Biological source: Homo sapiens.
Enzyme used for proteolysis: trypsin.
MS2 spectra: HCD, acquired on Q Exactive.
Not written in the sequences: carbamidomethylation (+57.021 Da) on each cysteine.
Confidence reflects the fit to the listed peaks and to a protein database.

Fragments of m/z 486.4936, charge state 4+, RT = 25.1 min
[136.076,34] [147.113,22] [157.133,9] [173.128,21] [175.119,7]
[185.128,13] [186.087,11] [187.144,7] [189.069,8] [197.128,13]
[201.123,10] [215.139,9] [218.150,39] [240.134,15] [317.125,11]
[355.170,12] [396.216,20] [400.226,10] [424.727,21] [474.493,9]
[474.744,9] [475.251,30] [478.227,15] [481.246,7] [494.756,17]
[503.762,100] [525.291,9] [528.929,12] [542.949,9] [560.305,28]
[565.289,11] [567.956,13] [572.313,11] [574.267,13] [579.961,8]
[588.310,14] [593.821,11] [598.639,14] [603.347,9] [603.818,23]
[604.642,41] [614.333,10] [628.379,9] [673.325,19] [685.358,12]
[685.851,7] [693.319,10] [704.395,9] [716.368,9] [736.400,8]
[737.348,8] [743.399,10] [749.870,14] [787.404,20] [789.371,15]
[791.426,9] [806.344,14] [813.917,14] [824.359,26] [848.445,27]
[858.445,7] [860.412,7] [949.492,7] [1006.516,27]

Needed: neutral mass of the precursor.
Applying (m/z − 1.00728) × 4 yields 1941.945 Da.

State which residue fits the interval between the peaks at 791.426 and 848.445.
gap=57.019; residue=glycine (G); residue mass=57.021

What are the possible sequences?
MGQKEYSIGTGSTKQEAK
Certainty: 0.99

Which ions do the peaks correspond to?
| m/z | ion |
|---|---|
| 136.08 | imm Y |
| 147.11 | y1 |
| 186.09 | internal-GQ |
| 189.07 | b2 |
| 201.12 | y2-NH3 |
| 218.15 | y2 |
| 317.13 | b3 |
| 396.22 | y7^2+ |
| 424.73 | y8^2+ |
| 475.25 | y4 |
| 494.76 | y10-H2O^2+ |
| 503.76 | y10^2+ |
| 542.95 | y15^3+ |
| 560.31 | y11^2+ |
| 574.27 | b5 |
| 603.35 | y5 |
| 603.82 | y12^2+ |
| 604.64 | y17^3+ |
| 685.36 | y13^2+ |
| 704.40 | y6 |
| 749.87 | y14^2+ |
| 791.43 | y7 |
| 806.34 | b7-H2O |
| 813.92 | y15^2+ |
| 824.36 | b7 |
| 848.45 | y8 |
| 949.49 | y9 |
| 1006.52 | y10 |